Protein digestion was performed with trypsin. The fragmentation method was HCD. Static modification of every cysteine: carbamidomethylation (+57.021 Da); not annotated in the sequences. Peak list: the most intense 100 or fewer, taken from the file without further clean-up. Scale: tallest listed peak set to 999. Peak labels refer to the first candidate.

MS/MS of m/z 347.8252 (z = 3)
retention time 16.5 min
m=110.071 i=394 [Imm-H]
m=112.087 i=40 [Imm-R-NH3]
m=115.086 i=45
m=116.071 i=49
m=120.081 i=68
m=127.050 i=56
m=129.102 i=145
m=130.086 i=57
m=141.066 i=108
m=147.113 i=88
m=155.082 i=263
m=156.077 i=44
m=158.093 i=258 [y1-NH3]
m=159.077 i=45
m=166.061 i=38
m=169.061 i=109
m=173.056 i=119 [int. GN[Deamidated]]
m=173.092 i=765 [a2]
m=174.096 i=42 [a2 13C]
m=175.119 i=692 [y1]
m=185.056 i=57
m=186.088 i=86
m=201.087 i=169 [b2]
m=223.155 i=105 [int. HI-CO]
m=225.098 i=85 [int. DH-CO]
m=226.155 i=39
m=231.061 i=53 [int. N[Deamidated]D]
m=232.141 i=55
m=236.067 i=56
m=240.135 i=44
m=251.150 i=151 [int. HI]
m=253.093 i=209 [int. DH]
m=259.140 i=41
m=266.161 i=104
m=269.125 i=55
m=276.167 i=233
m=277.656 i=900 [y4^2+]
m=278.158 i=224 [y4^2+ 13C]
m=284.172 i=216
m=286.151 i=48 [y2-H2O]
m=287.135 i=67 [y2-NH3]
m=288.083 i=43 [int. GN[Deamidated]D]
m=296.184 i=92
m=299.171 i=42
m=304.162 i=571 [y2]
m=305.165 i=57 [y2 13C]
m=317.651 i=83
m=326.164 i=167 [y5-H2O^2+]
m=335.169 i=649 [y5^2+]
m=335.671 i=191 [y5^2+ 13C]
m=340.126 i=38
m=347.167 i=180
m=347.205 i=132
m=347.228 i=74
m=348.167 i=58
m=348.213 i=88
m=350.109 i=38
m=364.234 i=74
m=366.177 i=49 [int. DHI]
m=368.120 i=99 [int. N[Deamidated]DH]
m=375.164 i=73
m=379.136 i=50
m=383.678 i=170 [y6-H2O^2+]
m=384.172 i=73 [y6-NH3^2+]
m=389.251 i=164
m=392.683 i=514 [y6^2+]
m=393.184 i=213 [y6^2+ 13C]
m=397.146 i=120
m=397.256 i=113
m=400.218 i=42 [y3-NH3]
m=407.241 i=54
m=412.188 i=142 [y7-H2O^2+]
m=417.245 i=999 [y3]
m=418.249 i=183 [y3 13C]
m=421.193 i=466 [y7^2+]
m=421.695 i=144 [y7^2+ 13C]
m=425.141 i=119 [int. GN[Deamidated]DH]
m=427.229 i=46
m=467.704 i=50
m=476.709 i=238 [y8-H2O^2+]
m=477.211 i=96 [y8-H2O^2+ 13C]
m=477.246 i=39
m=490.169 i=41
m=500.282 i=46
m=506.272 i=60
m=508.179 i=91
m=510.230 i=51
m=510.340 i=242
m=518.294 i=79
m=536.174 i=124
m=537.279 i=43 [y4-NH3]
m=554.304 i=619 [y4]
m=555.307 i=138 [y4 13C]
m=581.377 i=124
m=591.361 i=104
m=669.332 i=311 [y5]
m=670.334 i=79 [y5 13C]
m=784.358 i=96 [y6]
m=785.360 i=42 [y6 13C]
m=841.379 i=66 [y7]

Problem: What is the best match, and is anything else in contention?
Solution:
  AEGN[Deamidated]DHIER (very high)

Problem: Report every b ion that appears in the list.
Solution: b2.